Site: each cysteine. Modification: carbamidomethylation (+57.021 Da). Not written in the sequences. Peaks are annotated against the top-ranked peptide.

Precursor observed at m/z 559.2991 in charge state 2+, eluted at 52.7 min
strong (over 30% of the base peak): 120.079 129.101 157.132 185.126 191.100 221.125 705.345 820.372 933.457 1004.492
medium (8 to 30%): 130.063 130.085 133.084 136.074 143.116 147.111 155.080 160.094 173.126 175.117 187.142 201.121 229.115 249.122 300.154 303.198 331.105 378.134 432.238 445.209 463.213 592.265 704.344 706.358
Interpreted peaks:
147.111: y1+ +K
303.198: y3+ +GV
432.238: y4+ +E
592.265: y5+ +C
705.345: y6+ +L
820.372: y7+ +D
933.457: y8+ +L
1004.492: y9+ +A
185.126: b2+ +IA
129.101: y1-H2O+
130.085: y1-NH3+
157.132: a2+
201.121: internal LD-CO
229.115: internal LD
Likeliest peptide: IALDLCEGVK
Confidence: very strong
Lower-ranked matches: nothing close
Elemental formula: C48H84N12O16S; Precursor error: -1.1 ppm; Explained intensity: 65%; Bonds covered: 8 of 9; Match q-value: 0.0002; Precursor neutral mass: 1116.584 Da

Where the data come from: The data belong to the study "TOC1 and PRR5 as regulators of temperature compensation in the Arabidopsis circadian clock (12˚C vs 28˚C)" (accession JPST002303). Sample from Arabidopsis thaliana. Digested with trypsin. Instrument: Orbitrap Exploris 480 (fragmentation by HCD).